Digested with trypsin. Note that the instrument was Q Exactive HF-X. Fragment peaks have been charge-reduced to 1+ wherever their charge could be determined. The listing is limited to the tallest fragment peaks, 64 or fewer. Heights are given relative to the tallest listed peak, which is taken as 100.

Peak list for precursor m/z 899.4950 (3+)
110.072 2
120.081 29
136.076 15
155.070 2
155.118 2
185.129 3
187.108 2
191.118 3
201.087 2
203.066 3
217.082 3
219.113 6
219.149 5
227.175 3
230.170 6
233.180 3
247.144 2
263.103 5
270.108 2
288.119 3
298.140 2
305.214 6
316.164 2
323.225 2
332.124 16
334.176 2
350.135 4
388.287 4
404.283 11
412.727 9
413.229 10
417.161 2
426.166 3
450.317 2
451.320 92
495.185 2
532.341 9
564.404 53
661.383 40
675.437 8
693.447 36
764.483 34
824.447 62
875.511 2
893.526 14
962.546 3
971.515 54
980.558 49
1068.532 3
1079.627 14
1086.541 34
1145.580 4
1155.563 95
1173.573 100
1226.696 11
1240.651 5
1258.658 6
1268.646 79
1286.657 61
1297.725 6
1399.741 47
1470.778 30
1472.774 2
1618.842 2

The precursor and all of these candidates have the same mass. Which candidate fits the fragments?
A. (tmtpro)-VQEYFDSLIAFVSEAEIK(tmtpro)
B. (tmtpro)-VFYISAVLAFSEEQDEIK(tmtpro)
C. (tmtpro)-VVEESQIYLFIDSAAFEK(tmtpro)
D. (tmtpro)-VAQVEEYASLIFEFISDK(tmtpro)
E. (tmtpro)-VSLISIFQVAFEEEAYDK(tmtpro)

A

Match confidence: 0.99
Peak annotations: 120.081 imm F, 136.076 imm Y, 185.129 internal IA, 187.108 internal VS, 191.118 internal AF-CO, 201.087 internal EA, 203.066 internal DS, 217.082 internal SE, 219.113 internal AF, 219.149 internal FV-CO, 227.175 internal LI, 247.144 internal FV, 263.103 internal FD, 270.108 internal SEA-H2O, 288.119 internal SEA, 305.214 tag ion, 316.164 internal FVS-H2O, 332.124 internal FDS-H2O, 334.176 internal FVS, 350.135 internal FDS, 404.283 b1, 417.161 internal SEAE, 426.166 internal YFD, 451.320 y1, 532.341 b2, 564.404 y2, 661.383 b3, 675.437 y3-H2O, 693.447 y3, 764.483 y4, 824.447 b4, 875.511 y5-H2O, 893.526 y5, 962.546 y6-H2O, 971.515 b5, 980.558 y6, 1068.532 b6-H2O, 1079.627 y7, 1086.541 b6, 1145.580 a7, 1155.563 b7-H2O, 1173.573 b7, 1226.696 y8, 1258.658 a8, 1268.646 b8-H2O, 1286.657 b8, 1297.725 y9, 1399.741 b9, 1470.778 b10